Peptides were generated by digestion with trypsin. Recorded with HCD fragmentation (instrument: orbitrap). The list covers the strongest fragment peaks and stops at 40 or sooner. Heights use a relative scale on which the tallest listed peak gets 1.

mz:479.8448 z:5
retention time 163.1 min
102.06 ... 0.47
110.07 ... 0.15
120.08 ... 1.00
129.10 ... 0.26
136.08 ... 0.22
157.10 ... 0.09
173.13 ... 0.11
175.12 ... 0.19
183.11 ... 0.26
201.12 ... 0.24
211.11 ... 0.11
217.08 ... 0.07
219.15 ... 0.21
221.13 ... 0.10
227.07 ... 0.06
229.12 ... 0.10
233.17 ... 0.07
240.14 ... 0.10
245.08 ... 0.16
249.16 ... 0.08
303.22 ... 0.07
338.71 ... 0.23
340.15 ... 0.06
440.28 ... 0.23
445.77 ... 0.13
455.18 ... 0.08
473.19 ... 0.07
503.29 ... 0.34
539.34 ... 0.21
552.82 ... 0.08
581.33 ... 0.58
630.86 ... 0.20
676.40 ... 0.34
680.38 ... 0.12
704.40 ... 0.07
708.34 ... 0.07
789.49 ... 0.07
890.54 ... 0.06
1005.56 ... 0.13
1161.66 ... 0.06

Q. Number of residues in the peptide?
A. Length: 21 residues.

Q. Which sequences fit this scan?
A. EVEDEEGSLFVGVDTIHVHKR (99%)

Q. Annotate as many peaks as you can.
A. {"a(1)": 102.06, "immonium H": 110.07, "immonium F": 120.08, "internal-VG-CO": 129.10, "internal-VG": 157.10, "y(1)": 175.12, "a(2)": 201.12, "b(2)-H2O": 211.11, "internal-DT": 217.08, "internal-ED-H2O": 227.07, "b(2)": 229.12, "internal-ED": 245.08, "y(2)": 303.22, "y(5)^2": 338.71, "b(3)-H2O": 340.15, "y(3)": 440.28, "y(7)^2": 445.77, "b(4)-H2O": 455.18, "b(4)": 473.19, "y(8)^2": 503.29, "y(4)": 539.34, "y(9)^2": 552.82, "y(10)^2": 581.33, "y(11)^2": 630.86, "y(5)": 676.40, "y(12)^2": 704.40, "y(6)": 789.49, "y(7)": 890.54, "y(8)": 1005.56, "y(10)": 1161.66}

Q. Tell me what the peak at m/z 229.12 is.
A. The peak at m/z 229.12 is b(2): the first 2 residues (EV), charge 1+.